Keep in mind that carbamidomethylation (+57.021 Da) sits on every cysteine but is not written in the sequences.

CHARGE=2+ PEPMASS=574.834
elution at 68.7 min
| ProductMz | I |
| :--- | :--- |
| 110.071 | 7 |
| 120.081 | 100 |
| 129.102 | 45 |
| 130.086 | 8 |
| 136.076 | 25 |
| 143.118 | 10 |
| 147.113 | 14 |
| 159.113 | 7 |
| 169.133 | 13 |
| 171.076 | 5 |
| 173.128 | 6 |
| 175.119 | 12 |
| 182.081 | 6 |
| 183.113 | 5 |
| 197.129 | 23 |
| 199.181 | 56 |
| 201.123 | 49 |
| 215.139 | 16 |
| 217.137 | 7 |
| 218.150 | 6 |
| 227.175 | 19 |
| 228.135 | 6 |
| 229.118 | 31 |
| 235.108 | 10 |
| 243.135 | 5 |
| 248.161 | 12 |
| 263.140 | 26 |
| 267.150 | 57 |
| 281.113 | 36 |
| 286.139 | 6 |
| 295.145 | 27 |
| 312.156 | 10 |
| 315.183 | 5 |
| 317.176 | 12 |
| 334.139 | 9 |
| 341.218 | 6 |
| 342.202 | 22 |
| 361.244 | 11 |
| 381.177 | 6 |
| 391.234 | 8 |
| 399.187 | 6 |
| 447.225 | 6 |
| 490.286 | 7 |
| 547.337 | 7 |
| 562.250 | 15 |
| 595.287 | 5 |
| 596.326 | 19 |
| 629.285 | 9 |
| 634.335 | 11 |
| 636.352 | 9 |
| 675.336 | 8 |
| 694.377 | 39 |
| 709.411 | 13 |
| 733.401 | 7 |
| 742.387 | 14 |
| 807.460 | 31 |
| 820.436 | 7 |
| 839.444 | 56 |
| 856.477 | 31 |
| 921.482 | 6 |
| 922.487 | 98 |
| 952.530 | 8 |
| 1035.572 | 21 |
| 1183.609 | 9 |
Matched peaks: y1 +K = 147.113, y2 +T = 248.161, y3 +I = 361.244, y4 +E = 490.286, y6 +GF = 694.377, y7 +L = 807.460, y8 +D = 922.487, y9 +L = 1035.572, b2 +LL = 227.175, b3 +D = 342.202, y1-H2O = 129.102, y1-NH3 = 130.086, a2 = 199.181, internal-DLG = 286.139, internal-GFE = 334.139, internal-LGFE = 447.225, imm(F) = 120.081
Candidate peptides:
1) LLDLGFEITK (low, 50%)
2) LLDLGFELTK (low, 50%)

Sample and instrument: Proteolytic enzyme: trypsin. Data acquired on Orbitrap Exploris 480.